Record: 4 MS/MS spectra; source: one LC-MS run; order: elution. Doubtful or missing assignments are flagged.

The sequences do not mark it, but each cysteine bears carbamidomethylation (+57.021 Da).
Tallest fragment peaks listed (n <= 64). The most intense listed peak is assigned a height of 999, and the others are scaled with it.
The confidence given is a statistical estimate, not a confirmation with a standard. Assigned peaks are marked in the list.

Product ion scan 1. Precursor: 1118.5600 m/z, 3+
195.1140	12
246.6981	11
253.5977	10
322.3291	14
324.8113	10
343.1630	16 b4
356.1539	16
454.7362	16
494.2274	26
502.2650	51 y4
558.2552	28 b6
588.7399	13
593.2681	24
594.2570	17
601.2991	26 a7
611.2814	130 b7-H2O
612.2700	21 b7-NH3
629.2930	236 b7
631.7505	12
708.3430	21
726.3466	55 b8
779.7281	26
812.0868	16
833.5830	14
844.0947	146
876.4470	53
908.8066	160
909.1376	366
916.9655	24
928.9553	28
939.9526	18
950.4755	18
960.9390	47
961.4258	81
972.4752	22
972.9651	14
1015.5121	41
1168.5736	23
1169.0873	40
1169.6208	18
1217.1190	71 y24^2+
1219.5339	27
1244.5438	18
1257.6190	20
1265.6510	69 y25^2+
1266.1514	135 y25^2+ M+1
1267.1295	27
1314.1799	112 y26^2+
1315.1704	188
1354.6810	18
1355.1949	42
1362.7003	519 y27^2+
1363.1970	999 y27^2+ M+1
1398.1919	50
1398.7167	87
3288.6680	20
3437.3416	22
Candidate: PSASSQAPPPPPPPSRPGPPPLPPSSSGNDETPR selected as M+1
How sure: likely
Could also be: PSASSQAPPPPPPPSRPGPPPLPPSSSGN(deam)DETPR - unlikely

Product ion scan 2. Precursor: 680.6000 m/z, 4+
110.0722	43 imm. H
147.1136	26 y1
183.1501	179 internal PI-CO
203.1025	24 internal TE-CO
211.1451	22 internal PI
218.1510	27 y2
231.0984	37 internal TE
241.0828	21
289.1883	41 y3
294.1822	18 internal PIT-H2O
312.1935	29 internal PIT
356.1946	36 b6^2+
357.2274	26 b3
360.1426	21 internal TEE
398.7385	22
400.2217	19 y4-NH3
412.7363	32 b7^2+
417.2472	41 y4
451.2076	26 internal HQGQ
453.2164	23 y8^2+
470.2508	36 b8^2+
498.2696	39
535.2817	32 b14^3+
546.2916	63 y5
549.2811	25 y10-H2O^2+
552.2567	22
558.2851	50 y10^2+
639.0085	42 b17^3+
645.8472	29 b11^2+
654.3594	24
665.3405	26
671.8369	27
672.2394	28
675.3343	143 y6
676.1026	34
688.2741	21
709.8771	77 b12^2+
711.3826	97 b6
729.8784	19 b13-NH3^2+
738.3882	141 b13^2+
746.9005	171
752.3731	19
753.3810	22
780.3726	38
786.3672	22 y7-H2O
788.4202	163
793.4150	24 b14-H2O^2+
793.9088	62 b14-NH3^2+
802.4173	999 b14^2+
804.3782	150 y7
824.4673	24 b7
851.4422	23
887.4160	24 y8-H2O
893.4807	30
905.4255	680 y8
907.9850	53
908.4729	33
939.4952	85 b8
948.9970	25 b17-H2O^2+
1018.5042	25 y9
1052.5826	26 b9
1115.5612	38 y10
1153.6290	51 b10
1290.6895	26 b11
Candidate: VTRPQELDLTHQGQPITEEEQAAK selected as M+1
How sure: probable
Modifications: none | Calculated monoisotopic mass: 2717.3620 Da

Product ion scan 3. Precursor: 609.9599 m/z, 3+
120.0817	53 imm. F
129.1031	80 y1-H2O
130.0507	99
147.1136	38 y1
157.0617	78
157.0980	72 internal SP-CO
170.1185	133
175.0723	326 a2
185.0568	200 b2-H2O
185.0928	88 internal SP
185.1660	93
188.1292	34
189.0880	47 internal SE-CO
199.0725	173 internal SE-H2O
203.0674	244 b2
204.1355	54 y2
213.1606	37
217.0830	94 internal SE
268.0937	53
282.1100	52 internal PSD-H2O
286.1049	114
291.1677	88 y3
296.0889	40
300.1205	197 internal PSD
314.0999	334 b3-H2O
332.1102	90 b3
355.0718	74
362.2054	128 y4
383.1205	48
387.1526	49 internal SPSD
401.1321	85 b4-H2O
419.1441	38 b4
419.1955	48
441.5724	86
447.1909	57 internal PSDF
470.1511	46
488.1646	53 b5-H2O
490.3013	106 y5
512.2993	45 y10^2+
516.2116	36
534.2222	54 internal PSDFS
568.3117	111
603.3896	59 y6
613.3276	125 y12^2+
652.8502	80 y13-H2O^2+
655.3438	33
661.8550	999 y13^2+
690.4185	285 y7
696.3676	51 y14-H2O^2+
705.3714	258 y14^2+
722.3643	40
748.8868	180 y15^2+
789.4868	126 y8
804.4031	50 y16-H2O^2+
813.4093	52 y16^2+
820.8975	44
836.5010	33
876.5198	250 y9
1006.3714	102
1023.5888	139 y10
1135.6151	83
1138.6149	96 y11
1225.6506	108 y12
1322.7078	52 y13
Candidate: DSESSPSDFSVSLKASGK
How sure: confident
Modifications: none | Calculated monoisotopic mass: 1826.8534 Da

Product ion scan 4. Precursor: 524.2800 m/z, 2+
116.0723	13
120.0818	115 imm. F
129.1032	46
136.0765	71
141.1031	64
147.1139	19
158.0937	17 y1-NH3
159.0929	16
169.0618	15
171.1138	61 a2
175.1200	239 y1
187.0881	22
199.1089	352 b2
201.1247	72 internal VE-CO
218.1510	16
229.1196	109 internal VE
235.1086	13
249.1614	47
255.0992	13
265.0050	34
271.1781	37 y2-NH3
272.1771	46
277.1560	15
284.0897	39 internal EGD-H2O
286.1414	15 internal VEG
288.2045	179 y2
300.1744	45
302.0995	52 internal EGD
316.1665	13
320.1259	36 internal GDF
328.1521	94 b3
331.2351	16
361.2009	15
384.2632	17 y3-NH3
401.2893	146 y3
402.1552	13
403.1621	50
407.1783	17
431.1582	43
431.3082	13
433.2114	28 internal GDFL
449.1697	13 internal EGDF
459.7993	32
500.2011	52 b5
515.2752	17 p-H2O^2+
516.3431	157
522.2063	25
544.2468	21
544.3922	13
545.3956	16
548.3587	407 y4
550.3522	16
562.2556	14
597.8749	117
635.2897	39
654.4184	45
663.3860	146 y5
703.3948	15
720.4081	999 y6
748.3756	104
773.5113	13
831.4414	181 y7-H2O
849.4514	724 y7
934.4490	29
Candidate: (ac)-GVEGDFLIR
How sure: confident
Modifications: acetylation on the N-terminus | Calculated monoisotopic mass: 1046.5397 Da

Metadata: The sample was prepared from Homo sapiens. The proteins underwent trypsin digestion. Fragmentation = HCD.